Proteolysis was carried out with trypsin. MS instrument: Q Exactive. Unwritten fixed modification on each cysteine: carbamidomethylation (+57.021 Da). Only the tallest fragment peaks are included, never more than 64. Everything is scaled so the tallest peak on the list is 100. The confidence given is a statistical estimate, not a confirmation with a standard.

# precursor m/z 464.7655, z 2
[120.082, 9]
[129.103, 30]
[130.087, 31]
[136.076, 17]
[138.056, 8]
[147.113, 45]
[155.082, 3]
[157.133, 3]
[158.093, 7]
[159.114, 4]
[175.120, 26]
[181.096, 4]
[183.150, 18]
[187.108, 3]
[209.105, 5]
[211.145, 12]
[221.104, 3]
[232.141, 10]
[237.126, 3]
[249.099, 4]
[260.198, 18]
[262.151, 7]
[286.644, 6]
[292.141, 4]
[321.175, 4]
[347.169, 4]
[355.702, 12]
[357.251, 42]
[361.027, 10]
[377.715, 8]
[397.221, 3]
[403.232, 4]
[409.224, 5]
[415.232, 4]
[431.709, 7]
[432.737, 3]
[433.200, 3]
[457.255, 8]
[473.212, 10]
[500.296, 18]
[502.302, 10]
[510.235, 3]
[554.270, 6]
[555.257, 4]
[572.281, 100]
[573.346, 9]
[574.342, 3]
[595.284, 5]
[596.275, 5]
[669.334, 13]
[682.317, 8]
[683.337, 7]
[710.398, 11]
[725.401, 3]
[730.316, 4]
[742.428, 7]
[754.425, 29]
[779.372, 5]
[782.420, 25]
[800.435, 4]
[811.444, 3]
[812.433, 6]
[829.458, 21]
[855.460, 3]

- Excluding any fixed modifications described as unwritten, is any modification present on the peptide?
  Nope.

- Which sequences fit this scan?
  #1 VSNRDPLK | 99%

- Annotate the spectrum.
  129.103 (y1-H2O), 130.087 (y1-NH3), 147.113 (y1), 159.114 (a2), 183.150 (internal PL-CO), 187.108 (b2), 211.145 (internal PL), 260.198 (y2), 286.644 (b5 2+), 357.251 (y3), 415.232 (y7 2+), 457.255 (b4), 473.212 (internal SNRD), 554.270 (b5-H2O), 555.257 (b5-NH3), 572.281 (b5), 669.334 (b6), 725.401 (y6-NH3), 742.428 (y6), 754.425 (a7), 782.420 (b7), 811.444 (y7-H2O), 812.433 (y7-NH3), 829.458 (y7)